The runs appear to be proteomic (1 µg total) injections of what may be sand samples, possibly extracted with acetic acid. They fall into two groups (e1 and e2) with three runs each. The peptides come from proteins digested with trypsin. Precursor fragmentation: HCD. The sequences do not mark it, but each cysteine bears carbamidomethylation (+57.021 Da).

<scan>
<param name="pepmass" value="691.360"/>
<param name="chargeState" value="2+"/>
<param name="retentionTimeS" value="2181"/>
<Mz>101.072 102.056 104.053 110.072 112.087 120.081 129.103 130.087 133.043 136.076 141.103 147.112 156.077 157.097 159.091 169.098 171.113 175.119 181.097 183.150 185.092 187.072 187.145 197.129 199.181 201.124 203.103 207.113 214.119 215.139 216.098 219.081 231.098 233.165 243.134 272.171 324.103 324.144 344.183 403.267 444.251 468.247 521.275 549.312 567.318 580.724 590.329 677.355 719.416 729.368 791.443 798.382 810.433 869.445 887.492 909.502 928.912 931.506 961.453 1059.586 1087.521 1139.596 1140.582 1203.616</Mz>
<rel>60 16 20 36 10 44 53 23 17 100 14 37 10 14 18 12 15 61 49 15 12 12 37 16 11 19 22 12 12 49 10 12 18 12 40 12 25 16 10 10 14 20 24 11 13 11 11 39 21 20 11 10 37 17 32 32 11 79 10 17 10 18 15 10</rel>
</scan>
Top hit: LETEVSGVVGYTK
Estimated confidence: 0.90
Alternatives: none
Molecular formula: C61H100N14O22
Calculated monoisotopic mass: 1380.7137 Da
Share of listed intensity explained: 31%
Bond coverage: 7 of 12
Neutral mass: 1380.705 Da
Order taken from the database: L1-E2, S6-V8, G10-T12
Explained peaks: 102.056 (Imm-E), 129.103 (y1-H2O), 130.087 (y1-NH3), 136.076 (Imm-Y), 147.112 (y1), 215.139 (a2), 243.134 (b2), 344.183 (b3), 468.247 (y4), 549.312 (y5-H2O), 567.318 (y5), 810.433 (y8), 909.502 (y9), 1139.596 (y11)